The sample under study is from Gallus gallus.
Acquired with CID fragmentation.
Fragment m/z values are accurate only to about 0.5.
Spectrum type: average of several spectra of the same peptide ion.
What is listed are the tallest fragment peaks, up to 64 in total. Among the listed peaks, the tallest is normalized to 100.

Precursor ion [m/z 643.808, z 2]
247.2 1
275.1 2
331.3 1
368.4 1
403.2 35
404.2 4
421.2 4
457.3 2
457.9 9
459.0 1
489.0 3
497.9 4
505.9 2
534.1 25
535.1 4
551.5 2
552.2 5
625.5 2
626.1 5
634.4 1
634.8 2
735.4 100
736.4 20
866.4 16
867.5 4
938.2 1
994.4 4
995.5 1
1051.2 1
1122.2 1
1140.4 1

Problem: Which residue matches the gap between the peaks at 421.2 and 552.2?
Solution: The gap equals 131.0 and corresponds to methionine (M), which has a residue mass of 131.0.

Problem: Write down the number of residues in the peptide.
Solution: Length: 11 residues.

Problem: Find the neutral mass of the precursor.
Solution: 1285.601 Da [(m/z − 1.00728) × 2].

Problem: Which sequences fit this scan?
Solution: EYQMPSGYLAK [0.99]

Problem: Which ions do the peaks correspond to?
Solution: 331.3 = y3, 403.2 = b3-H2O, 421.2 = b3, 489.0 = y9-H2O(2+), 497.9 = y9(2+), 534.1 = b4-H2O, 551.5 = y5, 552.2 = b4, 735.4 = y7, 866.4 = y8, 867.5 = y8 isotope, 994.4 = y9, 995.5 = y9 isotope

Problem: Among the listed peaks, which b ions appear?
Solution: b3 and b4.